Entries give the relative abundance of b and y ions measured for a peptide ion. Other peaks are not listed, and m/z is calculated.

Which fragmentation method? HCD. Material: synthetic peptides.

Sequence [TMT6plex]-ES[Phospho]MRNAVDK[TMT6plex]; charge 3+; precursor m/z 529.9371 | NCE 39
359.213[12] b1
376.276[100] y1
464.201[4] b5^2
466.280[11] y6^2
491.303[85] y2
499.720[3] b6^2
526.211[3] b2
531.800[52] y7^2
590.371[35] y3
661.408[17] y4
775.451[19] y5

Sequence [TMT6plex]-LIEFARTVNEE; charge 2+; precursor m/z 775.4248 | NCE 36
148.060[4] y1
277.103[4] y2
343.254[100] b1
391.146[8] y3
456.338[35] b2
480.297[17] b6^2
490.214[1] y4
530.821[7] b7^2
580.355[6] b8^2
585.381[41] b3
591.262[1] y5
637.377[14] b9^2
701.898[21] b10^2
732.449[21] b4
747.363[5] y6
803.486[15] b5
818.400[8] y7
965.469[19] y8
1094.511[18] y9
1207.595[26] y10

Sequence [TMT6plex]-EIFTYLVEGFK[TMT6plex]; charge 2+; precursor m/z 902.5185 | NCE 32
359.213[83] b1
376.276[48] y1
472.297[81] b2
523.344[19] y2
580.366[100] y3
619.365[58] b3
709.408[76] y4
720.413[55] b4
808.477[65] y5
883.476[60] b5
921.561[56] y6
996.560[74] b6
1084.624[42] y7
1095.629[54] b7
1185.672[46] y8
1224.671[43] b8
1281.693[13] b9
1332.740[51] y9
1428.761[10] b10
1445.824[27] y10

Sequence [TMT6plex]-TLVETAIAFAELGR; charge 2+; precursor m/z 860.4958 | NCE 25
175.119[21] y1
232.140[9] y2
331.218[68] b1
345.224[84] y3
444.302[85] b2
474.267[11] y4
543.370[100] b3
545.304[16] y5
672.413[61] b4
692.373[30] y6
763.410[38] y7
773.461[25] b5
844.498[35] b6
876.494[30] y8
947.531[22] y9
957.582[34] b7
1028.619[20] b8
1048.579[28] y10
1177.621[36] y11
1276.690[17] y12
1375.767[15] b11
1389.774[19] y13

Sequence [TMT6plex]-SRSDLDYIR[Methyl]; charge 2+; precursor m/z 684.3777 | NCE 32
189.135[54] y1
302.219[2] y2
317.202[1] b1
338.185[3] b4^2
452.240[14] b6^2
465.282[83] y3
473.303[4] b2
526.280[2] y8^2
533.772[9] b7^2
580.309[2] y4
590.314[11] b8^2
675.362[100] b4
693.393[27] y5
788.446[2] b5
808.420[2] y6
895.452[5] y7
903.473[54] b6
1066.537[7] b7
1179.621[12] b8

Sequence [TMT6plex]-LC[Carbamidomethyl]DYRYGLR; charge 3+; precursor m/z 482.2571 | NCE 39
175.119[17] y1
288.203[1] y2
332.698[2] y5^2
343.254[8] b1
345.224[7] y3
414.230[100] y6^2
469.242[3] b5^2
503.285[5] b2
508.288[15] y4
551.759[2] y8^2
579.284[3] b7^2
618.312[33] b3

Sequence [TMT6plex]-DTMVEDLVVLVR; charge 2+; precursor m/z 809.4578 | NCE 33
175.119[78] y1
345.197[46] b1
387.271[7] y3
446.245[27] b2
577.285[29] b3
676.354[32] b4
698.492[67] y6
805.396[7] b5
813.519[11] y7
920.423[100] b6
942.562[21] y8
1033.507[46] b7
1041.630[7] y9
1132.576[34] b8
1172.671[9] y10
1231.644[30] b9
1273.718[23] y11

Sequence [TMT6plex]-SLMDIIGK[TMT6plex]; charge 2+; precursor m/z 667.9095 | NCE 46
317.202[41] b1
376.276[11] y1
430.286[23] b2
433.297[29] y2
546.381[16] y3
561.327[10] b3
659.465[11] y4
676.354[100] b4
774.492[4] y5
789.438[12] b5
902.522[3] b6
905.533[3] y6
959.543[1] b7
1018.617[2] y7

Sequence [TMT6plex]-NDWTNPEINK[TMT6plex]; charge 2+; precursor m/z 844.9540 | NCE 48
344.213[27] b1
376.276[23] y1
459.240[100] b2
490.319[14] y2
603.403[8] y3
645.319[13] b3
732.445[1] y4
746.367[8] b4
829.498[6] y5
860.410[10] b5
1086.505[2] b7